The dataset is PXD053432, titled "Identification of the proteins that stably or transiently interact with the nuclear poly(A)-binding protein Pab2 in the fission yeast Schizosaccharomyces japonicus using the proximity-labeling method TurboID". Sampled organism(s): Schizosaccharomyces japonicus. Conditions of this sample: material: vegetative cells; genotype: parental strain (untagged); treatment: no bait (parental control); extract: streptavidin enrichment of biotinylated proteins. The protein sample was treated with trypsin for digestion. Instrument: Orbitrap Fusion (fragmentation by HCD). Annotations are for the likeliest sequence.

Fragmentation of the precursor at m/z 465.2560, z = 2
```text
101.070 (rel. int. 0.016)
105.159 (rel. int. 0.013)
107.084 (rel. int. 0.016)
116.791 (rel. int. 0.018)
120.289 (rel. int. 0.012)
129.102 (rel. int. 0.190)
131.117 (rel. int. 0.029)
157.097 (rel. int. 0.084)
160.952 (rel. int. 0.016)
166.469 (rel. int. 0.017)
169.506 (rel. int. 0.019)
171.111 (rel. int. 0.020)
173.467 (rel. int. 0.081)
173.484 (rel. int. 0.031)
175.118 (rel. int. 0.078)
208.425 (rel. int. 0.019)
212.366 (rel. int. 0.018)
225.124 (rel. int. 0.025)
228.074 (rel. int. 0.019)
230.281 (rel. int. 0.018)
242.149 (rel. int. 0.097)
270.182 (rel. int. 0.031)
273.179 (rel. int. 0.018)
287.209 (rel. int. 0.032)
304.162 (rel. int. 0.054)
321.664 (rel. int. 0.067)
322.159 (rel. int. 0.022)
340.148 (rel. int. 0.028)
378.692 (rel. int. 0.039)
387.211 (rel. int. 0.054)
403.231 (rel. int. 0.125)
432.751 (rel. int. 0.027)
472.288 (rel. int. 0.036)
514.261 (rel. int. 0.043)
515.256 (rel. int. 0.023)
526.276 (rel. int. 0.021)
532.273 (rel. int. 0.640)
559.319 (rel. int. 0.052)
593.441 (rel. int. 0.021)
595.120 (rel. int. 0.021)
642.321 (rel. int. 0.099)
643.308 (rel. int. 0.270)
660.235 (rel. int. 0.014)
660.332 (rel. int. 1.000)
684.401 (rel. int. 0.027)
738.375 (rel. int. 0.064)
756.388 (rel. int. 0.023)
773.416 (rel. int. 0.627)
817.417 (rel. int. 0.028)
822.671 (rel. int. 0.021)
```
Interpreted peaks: 660.332 -> y5, 532.273 -> y4, 773.416 -> y6, 643.308 -> y5-NH3, 129.102 -> a2, 403.231 -> y3, 642.321 -> y5-H2O, 242.149 -> int. IQ, 157.097 -> b2, 175.118 -> y1, 321.664 -> y5-H2O++, 387.211 -> y6++, 304.162 -> y2, 514.261 -> y4-H2O, 270.182 -> b3, 756.388 -> y6-NH3, 322.159 -> y5-NH3++, 101.070 -> immonium Q
First choice: GVIQEVER (99%)
Formula: C39H68N12O14; Monoisotopic mass: 928.4978 Da; Precursor mass error: -0.4 ppm; Bonds covered: 6 of 7; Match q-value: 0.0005; Protein: 40S ribosomal protein S25 (rps25, B6K7G2); Protein positions: 67-74; Species: Schizosaccharomyces japonicus; Neutral mass: 928.497 Da; Order not fixed by the main ion series: G1-V2